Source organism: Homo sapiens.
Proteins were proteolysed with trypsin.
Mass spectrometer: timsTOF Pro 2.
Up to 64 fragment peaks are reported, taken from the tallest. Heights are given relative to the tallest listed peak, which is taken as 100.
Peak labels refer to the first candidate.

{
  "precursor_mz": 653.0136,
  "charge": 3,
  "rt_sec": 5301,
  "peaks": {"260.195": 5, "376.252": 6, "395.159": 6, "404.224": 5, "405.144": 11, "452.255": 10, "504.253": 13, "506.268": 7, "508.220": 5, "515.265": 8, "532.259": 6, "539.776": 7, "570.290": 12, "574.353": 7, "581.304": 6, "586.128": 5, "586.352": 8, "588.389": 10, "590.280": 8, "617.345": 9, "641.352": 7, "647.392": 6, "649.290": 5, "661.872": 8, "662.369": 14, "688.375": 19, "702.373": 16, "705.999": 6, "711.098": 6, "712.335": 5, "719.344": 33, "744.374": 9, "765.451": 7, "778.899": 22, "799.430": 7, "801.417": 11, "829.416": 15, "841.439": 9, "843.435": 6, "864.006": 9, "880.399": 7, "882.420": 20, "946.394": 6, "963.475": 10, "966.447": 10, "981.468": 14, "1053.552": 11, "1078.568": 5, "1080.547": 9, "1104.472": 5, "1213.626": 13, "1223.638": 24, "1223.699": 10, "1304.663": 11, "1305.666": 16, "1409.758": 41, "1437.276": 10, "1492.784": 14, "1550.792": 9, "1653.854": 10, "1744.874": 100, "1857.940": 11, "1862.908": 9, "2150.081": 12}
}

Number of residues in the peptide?
Residues: 18.

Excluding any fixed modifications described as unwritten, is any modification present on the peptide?
Yes - oxidation on M5.

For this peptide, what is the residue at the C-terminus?
K, lysine.

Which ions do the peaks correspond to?
y2 (260.195), y5 (617.345), y12^2+ (661.872), y6 (688.375), y14^2+ (778.899), y15^2+ (829.416), y9 (1053.552), y11 (1223.638), y13 (1409.758), y14-CH4SO (1492.784), b15-H2O (1550.792), y16 (1744.874), y17 (1857.940)

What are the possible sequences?
VISTM[Oxidation]SVGIDHLALDEIK [99%]

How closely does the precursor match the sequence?
Referenced to the computed m/z of 653.0152, the error is -2.5 ppm.

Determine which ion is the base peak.
The annotation at m/z 1744.874 is y16, which stands for the last 16 residues (STMSVGIDHLALDEIK), charge 1+.

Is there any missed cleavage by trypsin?
No missed cleavages.

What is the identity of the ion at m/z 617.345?
You are looking at y5 at m/z 617.345, which corresponds to the last 5 residues (LDEIK), charge 1+.